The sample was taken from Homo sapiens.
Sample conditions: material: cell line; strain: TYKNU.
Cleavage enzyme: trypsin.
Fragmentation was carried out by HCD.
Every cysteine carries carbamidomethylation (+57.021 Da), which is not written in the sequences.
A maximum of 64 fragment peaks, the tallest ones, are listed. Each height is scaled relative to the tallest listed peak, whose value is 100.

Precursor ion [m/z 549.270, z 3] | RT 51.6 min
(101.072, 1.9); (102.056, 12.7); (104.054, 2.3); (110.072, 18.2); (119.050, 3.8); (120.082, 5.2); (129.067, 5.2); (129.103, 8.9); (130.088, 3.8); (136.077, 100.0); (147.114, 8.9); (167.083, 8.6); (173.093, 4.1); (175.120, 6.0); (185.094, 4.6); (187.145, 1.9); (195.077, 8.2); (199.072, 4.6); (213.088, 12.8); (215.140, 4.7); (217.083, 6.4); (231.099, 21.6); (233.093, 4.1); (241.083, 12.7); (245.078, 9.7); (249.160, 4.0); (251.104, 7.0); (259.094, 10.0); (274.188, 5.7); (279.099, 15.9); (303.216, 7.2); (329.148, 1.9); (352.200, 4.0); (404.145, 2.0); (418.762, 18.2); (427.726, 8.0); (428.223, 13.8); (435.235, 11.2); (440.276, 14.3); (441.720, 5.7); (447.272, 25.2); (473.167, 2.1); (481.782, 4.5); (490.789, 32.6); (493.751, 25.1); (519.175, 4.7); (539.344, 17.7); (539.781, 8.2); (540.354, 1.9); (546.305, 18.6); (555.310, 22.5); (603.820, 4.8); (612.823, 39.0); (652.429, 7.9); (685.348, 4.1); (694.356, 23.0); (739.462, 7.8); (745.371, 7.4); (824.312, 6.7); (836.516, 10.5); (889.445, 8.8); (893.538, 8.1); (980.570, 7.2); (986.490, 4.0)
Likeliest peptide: Q[+0.9840]EYDESGPSIVHRK (prob. 99%)
Neutral mass: 1644.788 Da | Residues whose order the peaks leave open: Q1-E2
Peak assignments: 147.11 y1, 303.22 y2, 440.28 y3, 539.34 y4, 652.43 y5, 739.46 y6, 836.52 y7, 418.76 y7^2, 893.54 y8, 447.27 y8^2, 980.57 y9, 490.79 y9^2, 555.31 y10^2, 612.82 y11^2, 694.36 y12^2, 259.09 b2, 129.10 y1-18, 130.09 y1-17, 481.78 y9-18^2, 546.31 y10-18^2, 603.82 y11-18^2, 685.35 y12-18^2, 241.08 b2-18, 404.15 b3-18, 519.18 b4-18, 102.06 a1, 231.10 a2, 167.08 int(PS-18), 185.09 int(PS), 199.07 int(ES-18), 217.08 int(ES), 245.08 int(DE), 251.10 int(YD-28), 279.10 int(YD), 329.15 int(SGPS), 110.07 Imm-H, 136.08 Imm-Y